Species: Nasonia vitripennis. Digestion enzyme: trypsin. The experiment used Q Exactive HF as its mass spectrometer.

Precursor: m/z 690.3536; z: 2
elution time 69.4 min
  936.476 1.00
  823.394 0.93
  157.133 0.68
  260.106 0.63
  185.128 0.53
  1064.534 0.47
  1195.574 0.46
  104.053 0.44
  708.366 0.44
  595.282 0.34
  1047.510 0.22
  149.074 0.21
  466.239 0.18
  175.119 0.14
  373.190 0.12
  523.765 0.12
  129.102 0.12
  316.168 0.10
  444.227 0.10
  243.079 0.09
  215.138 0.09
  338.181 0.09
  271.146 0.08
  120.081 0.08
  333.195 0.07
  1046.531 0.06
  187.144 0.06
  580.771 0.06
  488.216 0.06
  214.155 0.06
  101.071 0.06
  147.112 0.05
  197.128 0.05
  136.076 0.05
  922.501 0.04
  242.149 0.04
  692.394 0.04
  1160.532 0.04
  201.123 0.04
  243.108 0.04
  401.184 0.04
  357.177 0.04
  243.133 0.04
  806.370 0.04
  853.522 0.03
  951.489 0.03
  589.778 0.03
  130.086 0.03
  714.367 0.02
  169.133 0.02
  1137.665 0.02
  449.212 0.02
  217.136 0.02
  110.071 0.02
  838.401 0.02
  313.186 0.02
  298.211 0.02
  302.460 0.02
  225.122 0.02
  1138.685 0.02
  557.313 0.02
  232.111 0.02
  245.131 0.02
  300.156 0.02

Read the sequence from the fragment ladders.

Given a precursor m/z of 690.3536 and a charge of 2+, the neutral mass equals 1378.693 Da.

y series, reading in from the C-terminus, initial value water plus a proton (19.018):
y1 175.119: +156.101 = R
y2 338.181: +163.062 = Y
y3 466.239: +128.058 = Q
y4 595.282: +129.043 = E
y5 708.366: +113.084 = L/I
y6 823.394: +115.028 = D
y7 936.476: +113.082 = L/I
y8 1064.534: +128.058 = Q
y9 1195.574: +131.040 = M
Interval from the last y ion to the full peptide (MH+): 184.13 = a gap that fits A + L/I (order open)

b-ion ladder, read starting at the N-terminus, from a single proton (1.007):
b2 185.128: +184.121 = a gap that fits A + L/I (order open)
b3 316.168: +131.040 = M
b4 444.227: +128.059 = Q
b5 557.313: +113.086 = L/I

Partial sequence: [184.121 Da]MQLDLEQYR. Mass does not tell L from I, so L stands for either.

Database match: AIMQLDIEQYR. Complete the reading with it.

184.121: AI, 184.121 by calculation
Whole peptide: calculated 1378.691 Da, measured 1378.693.

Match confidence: 0.99
Peak labels: 101.07 = imm(Q); 104.05 = imm(M); 136.08 = imm(Y); 157.13 = a2; 175.12 = y1; 185.13 = b2; 214.16 = internal QL-CO; 215.14 = internal IE-CO; 217.14 = internal IM-CO; 225.12 = internal IE-H2O; 232.11 = internal MQ-CO; 242.15 = internal QL; 243.13 = internal IE; 245.13 = internal IM; 260.11 = internal MQ; 316.17 = b3; 338.18 = y2; 357.18 = internal QLD; 373.19 = internal IMQ; 444.23 = b4; 449.21 = y3-NH3; 466.24 = y3; 488.22 = internal MQLD; 523.77 = y8-H2O^2; 557.31 = b5; 589.78 = y9-NH3^2; 595.28 = y4; 708.37 = y5; 806.37 = y6-NH3; 823.39 = y6; 936.48 = y7; 1046.53 = y8-H2O; 1047.51 = y8-NH3; 1064.53 = y8; 1195.57 = y9